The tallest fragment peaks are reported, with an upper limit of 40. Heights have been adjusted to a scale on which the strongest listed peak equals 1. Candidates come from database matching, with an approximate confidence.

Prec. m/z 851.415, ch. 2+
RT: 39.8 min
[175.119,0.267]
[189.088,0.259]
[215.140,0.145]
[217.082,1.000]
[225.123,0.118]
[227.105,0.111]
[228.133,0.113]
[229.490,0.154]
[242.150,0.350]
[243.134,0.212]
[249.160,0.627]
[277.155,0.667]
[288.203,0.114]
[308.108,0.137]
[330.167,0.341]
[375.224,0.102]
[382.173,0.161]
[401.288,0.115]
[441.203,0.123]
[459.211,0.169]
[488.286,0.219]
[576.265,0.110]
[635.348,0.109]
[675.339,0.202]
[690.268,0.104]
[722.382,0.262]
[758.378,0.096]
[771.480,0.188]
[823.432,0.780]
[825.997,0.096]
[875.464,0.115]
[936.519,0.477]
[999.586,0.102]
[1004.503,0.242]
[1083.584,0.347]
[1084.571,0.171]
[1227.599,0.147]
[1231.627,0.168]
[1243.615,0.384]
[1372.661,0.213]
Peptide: SELEC(+57.02)FITSFNNLK
Probability: 99%
Share of listed intensity explained: 55% | Cleavages seen: 9 of 13 | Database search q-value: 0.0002 | Stretches of unproven order: S1-E2, N11-K14
Peak identities:
189.09,a2
215.14,internal IT
217.08,b2
225.12,internal EL-H2O
228.13,internal NL
243.13,internal EL
308.11,internal C(+57.02)F
330.17,b3
441.20,b4-H2O
459.21,b4
488.29,y4
635.35,y5
722.38,y6
823.43,y7
936.52,y8
1083.58,y9
1243.62,y10
1372.66,y11
Looks chimeric with: YLIQITDMDNLNIETVHYLDK [z=3] - b2 277.16, y3 375.22, y7 875.46, y8 1004.50, y10 1231.63

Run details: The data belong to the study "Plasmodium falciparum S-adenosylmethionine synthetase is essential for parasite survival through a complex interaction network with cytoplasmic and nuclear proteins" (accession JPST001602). Conditions of this sample: organism: Plasmodium falciparum; strain: NF54; extract: streptavidin pull-down of biotinylated proteins; method: nanoLC-MS/MS Orbitrap Exploris 480 DDA positive mode. Proteins were digested with trypsin. Fragmentation: HCD.